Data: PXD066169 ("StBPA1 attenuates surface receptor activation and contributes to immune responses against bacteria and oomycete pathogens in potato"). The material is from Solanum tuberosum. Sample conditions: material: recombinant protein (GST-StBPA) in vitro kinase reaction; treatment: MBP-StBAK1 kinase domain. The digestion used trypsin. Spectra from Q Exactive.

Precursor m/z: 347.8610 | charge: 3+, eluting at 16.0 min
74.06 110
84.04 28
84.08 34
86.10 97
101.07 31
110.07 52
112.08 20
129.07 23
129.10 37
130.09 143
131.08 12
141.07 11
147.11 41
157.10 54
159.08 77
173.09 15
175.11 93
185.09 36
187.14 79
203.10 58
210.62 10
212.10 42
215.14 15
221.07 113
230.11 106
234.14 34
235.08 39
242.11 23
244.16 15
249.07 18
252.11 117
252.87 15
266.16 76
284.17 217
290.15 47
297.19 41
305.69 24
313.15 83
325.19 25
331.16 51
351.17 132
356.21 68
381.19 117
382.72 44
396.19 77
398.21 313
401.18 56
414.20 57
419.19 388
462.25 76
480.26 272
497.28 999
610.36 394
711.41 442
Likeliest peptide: TTGATIVNHK [near certain]
Mass error: -0.3 ppm; Share of listed intensity explained: 82%; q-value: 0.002; Specificity: one end was not made by the enzyme
Assigned peaks: 74.06: y1++, 84.08: immonium K-NH3, 86.10: immonium L/I, 101.07: GA-CO internal, 110.07: immonium H, 129.07: GA internal, 129.10: y1-H2O, 130.09: y1-NH3, 131.08: TG-CO internal, 141.07: TG-H2O internal, 147.11: y1, 159.08: TG internal, 173.09: AT internal, 175.11: a2, 185.09: b2-H2O, 187.14: TI-CO internal, 203.10: b2, 212.10: TGA-H2O internal, 215.14: TI internal, 230.11: TGA internal, 242.11: b3-H2O, 252.11: NH internal, 266.16: y2-H2O, 284.17: y2, 305.69: y5++, 313.15: b4-H2O, 331.16: b4, 351.17: VNH internal, 356.21: y6++, 381.19: y3-NH3, 382.72: y7-H2O++, 398.21: y3, 414.20: b5-H2O, 462.25: y9-NH3++, 480.26: y4-NH3, 497.28: y4, 610.36: y5, 711.41: y6